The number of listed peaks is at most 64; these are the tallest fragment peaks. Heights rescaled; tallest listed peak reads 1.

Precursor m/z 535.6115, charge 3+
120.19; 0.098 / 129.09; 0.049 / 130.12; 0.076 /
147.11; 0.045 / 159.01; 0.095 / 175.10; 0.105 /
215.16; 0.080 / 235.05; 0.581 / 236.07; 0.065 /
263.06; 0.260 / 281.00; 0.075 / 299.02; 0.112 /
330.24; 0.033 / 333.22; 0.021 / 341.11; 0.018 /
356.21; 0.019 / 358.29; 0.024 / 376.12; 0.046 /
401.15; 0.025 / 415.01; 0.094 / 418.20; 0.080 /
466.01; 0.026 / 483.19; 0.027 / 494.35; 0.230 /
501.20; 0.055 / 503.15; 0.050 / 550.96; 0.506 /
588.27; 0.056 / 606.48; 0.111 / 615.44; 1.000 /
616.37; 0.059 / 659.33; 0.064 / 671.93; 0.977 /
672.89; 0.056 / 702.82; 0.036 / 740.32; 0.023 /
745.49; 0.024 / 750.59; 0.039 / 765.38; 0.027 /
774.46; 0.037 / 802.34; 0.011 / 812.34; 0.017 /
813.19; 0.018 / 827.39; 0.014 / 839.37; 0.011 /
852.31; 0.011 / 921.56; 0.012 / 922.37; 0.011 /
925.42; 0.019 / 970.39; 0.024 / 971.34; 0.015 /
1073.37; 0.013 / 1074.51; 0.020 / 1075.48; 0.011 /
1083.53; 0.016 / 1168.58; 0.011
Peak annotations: y1 +R 175.10 | y3 +WG 418.20 | y5 +GL 588.27 | y6 +A 659.33 | y7 +D 774.46 | y8 2+ +R 466.01 | y9 2+ +G 494.35 | y10 2+ +I 550.96 | y11 2+ +E 615.44 | y12 2+ +I 671.93 | y13 2+ +F 745.49 | b2 +DF 263.06 | b3 +I 376.12 | b10 1074.51 | y2-NH3 215.16 | y3-NH3 401.15 | y11-H2O 2+ 606.48 | a2 235.05 | immonium F 120.19 | immonium W 159.01 | b10 isotope 1075.48
First choice: DFIEIGRDAGLWGR
Match confidence: 0.99
PTMs: none | Calculated mass: 1603.8107 Da | Precursor mass error: +1.2 ppm | Matched intensity: 79% | Precursor neutral mass: 1603.813 Da

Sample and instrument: The proteins underwent trypsin digestion. The mass spectrometer used was Orbitrap Fusion, with HCD as the fragmentation method. Low-resolution MS/MS; allow 0.5 m/z on fragment masses.